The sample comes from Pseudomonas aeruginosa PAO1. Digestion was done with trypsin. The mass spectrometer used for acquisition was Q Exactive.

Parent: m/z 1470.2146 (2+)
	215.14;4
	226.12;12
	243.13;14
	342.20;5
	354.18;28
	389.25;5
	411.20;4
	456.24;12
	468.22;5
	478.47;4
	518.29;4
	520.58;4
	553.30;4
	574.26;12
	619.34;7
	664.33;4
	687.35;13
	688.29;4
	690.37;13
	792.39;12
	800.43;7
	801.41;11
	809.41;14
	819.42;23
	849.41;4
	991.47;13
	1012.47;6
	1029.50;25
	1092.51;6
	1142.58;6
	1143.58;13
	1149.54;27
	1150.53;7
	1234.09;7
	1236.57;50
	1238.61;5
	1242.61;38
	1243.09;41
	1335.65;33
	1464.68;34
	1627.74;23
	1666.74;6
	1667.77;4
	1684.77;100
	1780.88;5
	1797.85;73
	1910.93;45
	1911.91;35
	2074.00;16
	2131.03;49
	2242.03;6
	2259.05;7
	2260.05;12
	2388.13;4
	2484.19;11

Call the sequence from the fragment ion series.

The neutral mass of the precursor (m/z 1470.2146, 2+) is 2938.415 Da.

In the y series, reading runs from the C-terminus and begins at water plus a proton (19.018):
y 389.25: +370.23 = an unresolved gap
y 518.29: +129.04 = E
y 619.34: +101.05 = T
y 690.37: +71.03 = A
y 819.42: +129.05 = E
y 991.47: +172.05 = a gap (could be D + G, in either order)
y 1092.51: +101.04 = T
y 1149.54: +57.03 = G
y 1236.57: +87.03 = S
y 1335.65: +99.08 = V
y 1464.68: +129.03 = E
y 1627.74: +163.06 = Y
y 1684.77: +57.03 = G
y 1797.85: +113.08 = L/I
y 1910.93: +113.08 = L/I
y 2074.00: +163.07 = Y
y 2131.03: +57.03 = G
y 2484.19: +353.16 = an unresolved gap
Remainder from the last y ion to MH+: 455.23 = an unresolved gap

b-ion series, N-terminus onward, starting at 1.007 (a proton):
b2 243.13: +242.12 = a gap (could be E + L/I, or K + N, in either order)
b3 342.20: +99.07 = V
b4 456.24: +114.04 = N
b5 553.30: +97.06 = P
b7 809.41: +256.11 = perhaps Q + Q
b9 1029.50: +220.09 = a gap (could be G + Y, in either order)
b10 1142.58: +113.08 = L/I

Partial sequence: [242.12 Da]VNP[256.11 Da]GYLLGYEVSGT[172.05 Da]EATE[370.23 Da]. L = Leu or Ile.

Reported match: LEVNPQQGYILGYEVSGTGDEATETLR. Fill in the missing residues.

Gap 242.12 -> LE (242.127)
Gap 256.11 -> QQ (256.117)
Gap 172.05 -> GD (172.048)
Gap 370.23 -> TLR (370.233)
Whole peptide: calculated 2938.420 Da, measured 2938.415.

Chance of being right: 0.99
Ions assigned:
* 1684.77 = y16
* 1797.85 = y17
* 1236.57 = y12
* 2131.03 = y20
* 1910.93 = y18
* 1242.61 = y23(2+)
* 1464.68 = y14
* 1335.65 = y13
* 354.18 = internal PQQ
* 1149.54 = y11
* 1029.50 = b9
* 819.42 = y7
* 1627.74 = y15
* 2074.00 = y19
* 809.41 = b7
* 243.13 = b2
* 991.47 = y9
* 687.35 = internal PQQGYI
* 690.37 = y6
* 574.26 = internal PQQGY
* 2260.05 = y21 isotope
* 792.39 = b7-NH3
* 456.24 = b4
* 226.12 = internal PQ
* 801.41 = y7-H2O
* 2484.19 = y23
* 1234.09 = y23-NH3(2+)
* 619.34 = y5
* 2259.05 = y21
* 1142.58 = b10
* 1092.51 = y10
* 2242.03 = y21-NH3
* 1666.74 = y16-H2O
* 1012.47 = b9-NH3
* 342.20 = b3
* 389.25 = y3
* 468.22 = internal NPQQ
* 849.41 = b8-NH3
* 215.14 = a2
* 664.33 = b6-NH3
* 411.20 = internal PQQG
* 518.29 = y4
* 553.30 = b5